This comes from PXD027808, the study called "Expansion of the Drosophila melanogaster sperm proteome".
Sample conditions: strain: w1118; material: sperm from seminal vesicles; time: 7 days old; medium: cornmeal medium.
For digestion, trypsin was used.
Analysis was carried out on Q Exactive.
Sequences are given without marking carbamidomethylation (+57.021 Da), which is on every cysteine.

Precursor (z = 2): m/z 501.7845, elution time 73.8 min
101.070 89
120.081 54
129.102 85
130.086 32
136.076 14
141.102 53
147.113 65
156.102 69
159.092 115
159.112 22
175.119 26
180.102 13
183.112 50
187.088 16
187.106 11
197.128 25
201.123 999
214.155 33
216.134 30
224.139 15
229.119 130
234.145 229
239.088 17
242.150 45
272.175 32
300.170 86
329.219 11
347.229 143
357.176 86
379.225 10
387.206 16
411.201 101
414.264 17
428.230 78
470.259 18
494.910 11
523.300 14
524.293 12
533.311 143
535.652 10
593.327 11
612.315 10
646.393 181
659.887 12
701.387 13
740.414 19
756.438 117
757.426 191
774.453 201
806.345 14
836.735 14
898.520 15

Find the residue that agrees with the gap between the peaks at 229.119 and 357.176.
The peaks are 128.057 apart, matching glutamine (Q) with residue mass 128.059.

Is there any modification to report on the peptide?
No reportable modification.

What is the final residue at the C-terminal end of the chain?
K = lysine.

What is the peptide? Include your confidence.
DIQLWLSK
Probability correct: 99%

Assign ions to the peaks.
- 147.113: y1
- 234.145: y2
- 347.229: y3
- 533.311: y4
- 646.393: y5
- 774.453: y6
- 229.119: b2
- 357.176: b3
- 470.259: b4
- 129.102: y1-H2O
- 130.086: y1-NH3
- 216.134: y2-H2O
- 329.219: y3-H2O
- 756.438: y6-H2O
- 757.426: y6-NH3
- 201.123: a2
- 214.155: int(IQ-CO)
- 242.150: int(IQ)
- 272.175: int(LW-CO)
- 300.170: int(LW)
- 428.230: int(QLW)
- 101.070: imm(Q)
- 159.092: imm(W)

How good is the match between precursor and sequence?
Theoretical m/z 501.7846; mass error -0.1 ppm.